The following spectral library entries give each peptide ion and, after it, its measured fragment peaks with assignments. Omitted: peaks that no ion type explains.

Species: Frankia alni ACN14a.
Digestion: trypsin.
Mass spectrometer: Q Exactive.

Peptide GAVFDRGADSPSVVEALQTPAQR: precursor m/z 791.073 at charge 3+
167.082; 69 <internal-SP-H2O> / 175.119; 321 <y(1)> / 185.092; 96 <internal-SP> / 228.134; 147 <b(3)> / 229.118; 197 <internal-VE> / 300.156; 111 <internal-VEA> / 454.239; 100 <y(4)-NH3> / 471.268; 1000 <y(4)>
512.269; 69 <internal-PSVVE> / 571.766; 248 <b(12)-H2O^2> / 572.322; 741 <y(5)> / 580.770; 132 <b(12)^2> / 621.297; 292 <b(13)-H2O^2> / 630.299; 99 <b(13)^2> / 630.805; 121 <b(13)^2 M+1> / 679.842; 102 <b(14)^2>
682.368; 177 <y(6)-H2O> / 683.352; 170 <y(6)-NH3> / 700.374; 857 <y(6)> / 744.358; 116 <b(15)^2> / 774.393; 100 <b(8)> / 796.431; 65 <y(7)-NH3> / 813.458; 491 <y(7)> / 884.497; 516 <y(8)>
889.417; 322 <b(9)> / 958.445; 86 <b(10)-H2O> / 976.448; 345 <b(10)> / 995.531; 102 <y(9)-H2O> / 996.515; 81 <y(9)-NH3> / 1013.536; 572 <y(9)> / 1112.607; 225 <y(10)> / 1142.529; 312 <b(12)-H2O>
1143.514; 162 <b(12)-NH3> / 1160.534; 298 <b(12)> / 1231.607; 163 <a(13)> / 1259.599; 385 <b(13)> / 1358.678; 125 <b(14)> / 1487.713; 98 <b(15)> / 1558.745; 86 <b(16)>
P(correct): 99%

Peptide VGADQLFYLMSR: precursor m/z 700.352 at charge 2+
101.071; 97 <Q immonium> / 120.081; 84 <F immonium> / 129.066; 58 <internal-GA> / 129.102; 99 <a(2)> / 136.076; 66 <Y immonium> / 157.097; 400 <b(2)> / 175.119; 196 <y(1)> / 187.071; 48 <internal-AD>
228.135; 143 <b(3)> / 242.149; 42 <internal-QL> / 244.093; 333 <internal-DQ> / 245.125; 34 <y(2)-NH3> / 262.151; 148 <y(2)> / 315.129; 84 <internal-ADQ> / 343.161; 171 <b(4)> / 357.176; 60 <internal-DQL>
376.161; 35 <y(3)-NH3> / 393.191; 209 <y(3)> / 424.222; 55 <internal-LFY> / 453.213; 38 <b(5)-H2O> / 454.194; 54 <b(5)-NH3> / 471.218; 44 <b(5)> / 506.276; 250 <y(4)> / 566.294; 35 <b(6)-H2O>
669.339; 534 <y(5)> / 816.407; 1000 <y(6)> / 929.491; 482 <y(7)> / 1040.527; 103 <y(8)-NH3> / 1057.550; 228 <y(8)> / 1172.574; 183 <y(9)> / 1243.614; 60 <y(10)> / 1300.636; 165 <y(11)>
P(correct): 99%

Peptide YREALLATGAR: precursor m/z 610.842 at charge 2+
86.097; 475 <L/I immonium> / 112.087; 135 <R-NH3 immonium> / 136.076; 290 <Y immonium> / 158.093; 157 <y(1)-NH3> / 175.119; 1000 <y(1)> / 286.150; 83 <y(3)-NH3> / 303.144; 202 <b(2)-NH3> / 320.171; 101 <b(2)>
475.264; 102 <y(5)> / 588.351; 140 <y(6)> / 601.844; 155 <precursor-H2O^2> / 602.339; 181 <precursor-NH3^2> / 701.427; 99 <y(7)> / 746.416; 90 <b(6)> / 772.469; 121 <y(8)> / 817.453; 95 <b(7)>
901.512; 291 <y(9)> / 1018.570; 87 <a(10)> / 1046.566; 108 <b(10)>
P(correct): 99%

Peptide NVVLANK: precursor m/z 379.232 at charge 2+
72.082; 604 <V immonium> / 84.081; 141 <K-NH3 immonium> / 86.097; 346 <L/I immonium> / 87.056; 67 <a(1)> / 129.102; 401 <y(1)-H2O> / 130.087; 158 <y(1)-NH3> / 147.113; 321 <y(1)> / 157.134; 37 <internal-LA-CO>
185.129; 58 <internal-LA> / 185.165; 100 <internal-VL-CO> / 186.124; 1000 <a(2)> / 213.160; 125 <internal-VL> / 214.119; 237 <b(2)> / 244.129; 53 <y(2)-NH3> / 261.156; 181 <y(2)> / 284.198; 53 <internal-VLA>
313.187; 36 <b(3)> / 315.167; 42 <y(3)-NH3> / 332.193; 245 <y(3)> / 370.719; 272 <precursor-NH3^2> / 445.277; 260 <y(4)> / 544.348; 317 <y(5)>
P(correct): 99%